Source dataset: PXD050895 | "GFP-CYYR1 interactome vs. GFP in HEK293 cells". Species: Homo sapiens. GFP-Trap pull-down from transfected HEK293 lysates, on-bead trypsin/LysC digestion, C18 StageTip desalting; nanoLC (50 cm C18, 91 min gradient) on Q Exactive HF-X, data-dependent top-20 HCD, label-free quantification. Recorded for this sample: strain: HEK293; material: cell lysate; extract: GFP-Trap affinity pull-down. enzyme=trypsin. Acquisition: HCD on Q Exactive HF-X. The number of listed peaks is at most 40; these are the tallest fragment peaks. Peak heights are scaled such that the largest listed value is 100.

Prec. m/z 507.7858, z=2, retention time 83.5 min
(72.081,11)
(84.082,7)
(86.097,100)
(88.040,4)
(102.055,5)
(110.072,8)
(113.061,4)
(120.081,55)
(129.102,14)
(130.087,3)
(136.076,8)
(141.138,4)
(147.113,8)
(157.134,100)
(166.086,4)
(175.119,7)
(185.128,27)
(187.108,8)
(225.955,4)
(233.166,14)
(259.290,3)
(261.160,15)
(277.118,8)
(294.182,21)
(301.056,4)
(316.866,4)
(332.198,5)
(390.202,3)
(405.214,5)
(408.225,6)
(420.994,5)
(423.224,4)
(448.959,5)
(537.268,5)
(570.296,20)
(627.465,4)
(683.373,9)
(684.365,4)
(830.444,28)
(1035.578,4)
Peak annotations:
157.134,a2
86.097,imm L/I
120.081,imm F
830.444,y6
185.128,b2
294.182,y2
570.296,y4
261.160,internal-IF
129.102,y1-H2O
233.166,internal-IF-CO
683.373,y5
277.118,internal-FE
147.113,y1
84.082,imm K-NH3
332.198,b3
537.268,internal-FLFE
405.214,y3-H2O
102.055,imm E
423.224,y3
130.087,y1-NH3
390.202,internal-LFE
Likeliest peptide: AIFLFEFK
Probability: 99%
Elemental formula: C53H75N9O11
Mass error: -1.5 ppm
Matched intensity: 82%
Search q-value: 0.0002
From protein: Histone-lysine N-methyltransferase SETMAR (SETMAR, Q53H47)
Observed mass: 1013.557 Da
Residues whose order the peaks leave open: A1-I2